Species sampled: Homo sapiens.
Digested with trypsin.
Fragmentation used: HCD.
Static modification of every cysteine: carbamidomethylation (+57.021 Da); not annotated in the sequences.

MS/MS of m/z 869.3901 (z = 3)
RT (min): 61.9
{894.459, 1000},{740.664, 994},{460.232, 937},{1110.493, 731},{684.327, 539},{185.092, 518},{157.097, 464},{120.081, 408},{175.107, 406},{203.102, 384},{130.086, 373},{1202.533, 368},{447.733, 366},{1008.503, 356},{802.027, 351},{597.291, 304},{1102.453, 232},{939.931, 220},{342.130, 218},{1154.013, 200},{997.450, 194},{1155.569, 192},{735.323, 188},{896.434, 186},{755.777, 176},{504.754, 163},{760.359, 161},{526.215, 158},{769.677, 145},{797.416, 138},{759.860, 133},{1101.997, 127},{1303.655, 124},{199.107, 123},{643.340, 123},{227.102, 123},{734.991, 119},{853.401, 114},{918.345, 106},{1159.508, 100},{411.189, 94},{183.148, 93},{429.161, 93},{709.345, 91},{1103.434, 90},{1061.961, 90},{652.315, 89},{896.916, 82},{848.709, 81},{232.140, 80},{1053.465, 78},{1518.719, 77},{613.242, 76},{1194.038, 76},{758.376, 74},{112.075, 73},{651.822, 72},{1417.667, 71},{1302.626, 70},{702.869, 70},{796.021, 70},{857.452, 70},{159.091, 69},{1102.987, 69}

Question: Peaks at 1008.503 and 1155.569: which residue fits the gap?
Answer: The distance between the peaks is 147.066, which fits the residue mass of phenylalanine (F), 147.068.

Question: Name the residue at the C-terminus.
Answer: The residue is arginine (R).

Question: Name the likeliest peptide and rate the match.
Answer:
1. TTPSPEDSSWTDFFNPISHPMGR | 0.99

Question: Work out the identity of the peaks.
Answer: 120.08 Imm-F | 159.09 Imm-W | 175.11 a2 | 185.09 b2-H2O | 199.11 internal-TP | 203.10 b2 | 227.10 internal-PE | 232.14 y2 | 342.13 internal-PED | 411.19 internal-PSPE | 429.16 internal-SPED | 447.73 y8^2+ | 460.23 y4 | 504.75 y9^2+ | 526.22 internal-PSPED | 597.29 y5 | 613.24 internal-PSPEDS | 651.82 y11^2+ | 684.33 y6 | 759.86 y13^2+ | 760.36 y13^2+ 13C | 769.68 y20^3+ | 802.03 y21^3+ | 894.46 y8 | 939.93 y16^2+ | 997.45 y17^2+ | 1008.50 y9 | 1061.96 y18^2+ | 1110.49 y19^2+ | 1154.01 y20^2+ | 1155.57 y10 | 1202.53 y21^2+ | 1302.63 y11 | 1417.67 y12 | 1518.72 y13